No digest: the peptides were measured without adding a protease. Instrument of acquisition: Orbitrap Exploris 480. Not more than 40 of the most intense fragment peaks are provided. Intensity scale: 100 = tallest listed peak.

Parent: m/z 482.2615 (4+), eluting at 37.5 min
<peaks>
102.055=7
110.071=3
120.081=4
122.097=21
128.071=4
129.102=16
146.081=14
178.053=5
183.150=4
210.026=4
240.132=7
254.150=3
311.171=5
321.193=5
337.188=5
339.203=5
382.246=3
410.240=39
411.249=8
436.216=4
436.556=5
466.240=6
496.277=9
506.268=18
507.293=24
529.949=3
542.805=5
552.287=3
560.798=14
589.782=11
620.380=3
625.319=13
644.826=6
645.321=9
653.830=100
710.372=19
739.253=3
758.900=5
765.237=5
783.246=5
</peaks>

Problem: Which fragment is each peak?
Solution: {"496.28": "y8++", "560.80": "y9++", "625.32": "y10++", "653.83": "y11++", "710.37": "y12++", "758.90": "y13++", "506.27": "y13+++", "529.95": "y14+++", "240.13": "b2+", "339.20": "b3+", "410.24": "b4+", "507.29": "b5+", "254.15": "b5++", "620.38": "b6+", "129.10": "y1-H2O+", "552.29": "y9-NH3++", "644.83": "y11-H2O++", "645.32": "y11-NH3++", "321.19": "b3-H2O+", "382.25": "a4+", "102.06": "imm(E)", "120.08": "imm(F)"}

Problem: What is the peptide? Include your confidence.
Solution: [-17.0265]-QKVAPLGEEFREGARQK (0.99)

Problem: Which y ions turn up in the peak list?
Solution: y8, y9, y10, y11, y12, y13 and y14.

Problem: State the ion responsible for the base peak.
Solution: m/z 653.830 corresponds to y11++, i.e. the last 11 residues (GEEFREGARQK), charge 2+.